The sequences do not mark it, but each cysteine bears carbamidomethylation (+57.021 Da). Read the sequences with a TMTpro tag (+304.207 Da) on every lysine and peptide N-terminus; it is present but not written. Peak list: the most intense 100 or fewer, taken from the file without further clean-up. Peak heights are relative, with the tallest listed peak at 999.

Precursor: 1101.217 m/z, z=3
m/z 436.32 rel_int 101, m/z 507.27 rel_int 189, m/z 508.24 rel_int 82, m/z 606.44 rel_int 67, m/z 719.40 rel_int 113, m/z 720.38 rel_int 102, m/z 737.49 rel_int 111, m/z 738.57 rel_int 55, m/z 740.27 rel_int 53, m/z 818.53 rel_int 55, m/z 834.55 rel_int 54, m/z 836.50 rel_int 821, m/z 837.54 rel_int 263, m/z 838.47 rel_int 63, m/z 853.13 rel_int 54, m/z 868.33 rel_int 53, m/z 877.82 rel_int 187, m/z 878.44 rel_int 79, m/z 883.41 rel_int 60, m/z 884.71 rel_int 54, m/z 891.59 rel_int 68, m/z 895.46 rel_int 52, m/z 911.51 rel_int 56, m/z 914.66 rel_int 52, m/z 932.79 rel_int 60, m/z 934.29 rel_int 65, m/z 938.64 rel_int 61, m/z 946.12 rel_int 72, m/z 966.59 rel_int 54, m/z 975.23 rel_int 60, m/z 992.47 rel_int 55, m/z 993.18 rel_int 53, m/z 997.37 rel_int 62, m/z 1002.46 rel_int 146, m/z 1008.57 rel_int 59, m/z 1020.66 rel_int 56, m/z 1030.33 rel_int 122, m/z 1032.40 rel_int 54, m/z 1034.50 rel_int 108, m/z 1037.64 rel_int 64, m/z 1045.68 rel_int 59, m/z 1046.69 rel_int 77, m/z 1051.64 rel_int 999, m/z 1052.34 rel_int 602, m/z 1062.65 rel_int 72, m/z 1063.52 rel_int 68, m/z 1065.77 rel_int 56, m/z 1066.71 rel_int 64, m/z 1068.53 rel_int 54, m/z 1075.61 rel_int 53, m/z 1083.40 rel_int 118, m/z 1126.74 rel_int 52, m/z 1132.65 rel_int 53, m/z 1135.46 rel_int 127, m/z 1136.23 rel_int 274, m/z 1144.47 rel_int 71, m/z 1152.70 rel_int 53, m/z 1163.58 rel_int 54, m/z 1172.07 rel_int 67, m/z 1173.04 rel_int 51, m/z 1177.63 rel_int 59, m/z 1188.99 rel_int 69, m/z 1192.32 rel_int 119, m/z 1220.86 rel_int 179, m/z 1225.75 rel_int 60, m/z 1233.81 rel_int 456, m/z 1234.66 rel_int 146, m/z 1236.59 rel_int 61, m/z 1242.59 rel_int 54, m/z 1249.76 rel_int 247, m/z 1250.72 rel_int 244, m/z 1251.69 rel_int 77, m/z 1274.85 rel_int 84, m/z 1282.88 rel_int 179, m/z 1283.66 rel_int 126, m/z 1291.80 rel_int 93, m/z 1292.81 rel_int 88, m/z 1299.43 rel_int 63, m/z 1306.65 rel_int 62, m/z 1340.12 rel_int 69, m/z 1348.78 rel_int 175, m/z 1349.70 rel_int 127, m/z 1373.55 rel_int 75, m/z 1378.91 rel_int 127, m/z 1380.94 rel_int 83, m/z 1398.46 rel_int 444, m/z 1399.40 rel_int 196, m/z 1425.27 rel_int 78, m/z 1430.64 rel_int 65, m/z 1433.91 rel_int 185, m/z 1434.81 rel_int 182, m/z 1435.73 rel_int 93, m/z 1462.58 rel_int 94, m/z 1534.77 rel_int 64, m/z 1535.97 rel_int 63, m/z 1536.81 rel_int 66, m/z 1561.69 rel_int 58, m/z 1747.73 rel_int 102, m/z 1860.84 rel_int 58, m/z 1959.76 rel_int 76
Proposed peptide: ITAFVPN[Deamidated]DGCLNFIEENDEVLVAGFGR - moderate, 80%
Peak annotations: y4 = 436.32; y5 = 507.27; y5 M+1 = 508.24; y6 = 606.44; y7 = 719.40; b4 = 737.49; b4 M+1 = 738.57; b5 = 836.50; b5 M+1 = 837.54; b13²⁺ = 877.82; y10-NH3 = 1045.68; y10 = 1062.65; b8 = 1163.58; b9 = 1220.86; y22²⁺ = 1233.81; b19²⁺ = 1242.59; b21²⁺ = 1348.78; b10 = 1380.94; b22²⁺ = 1398.46; b23²⁺ or y26-H2O²⁺ = 1433.91; b24²⁺ = 1462.58

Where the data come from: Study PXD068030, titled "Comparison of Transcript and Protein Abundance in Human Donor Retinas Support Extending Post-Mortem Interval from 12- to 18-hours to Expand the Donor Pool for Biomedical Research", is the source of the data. The biological source of the sample is Homo sapiens. Conditions of this sample: material: retina (macular punch inferior to fovea); mixed in multiplex: post-mortem interval 12 h and 18 h, 7 donors; fraction: high pH fraction 26% acetonitrile. The digesting enzyme was trypsin. The instrument in this experiment was Orbitrap Eclipse; ions were fragmented by CID. Fragments were measured at unit resolution, so match them within 0.5 m/z.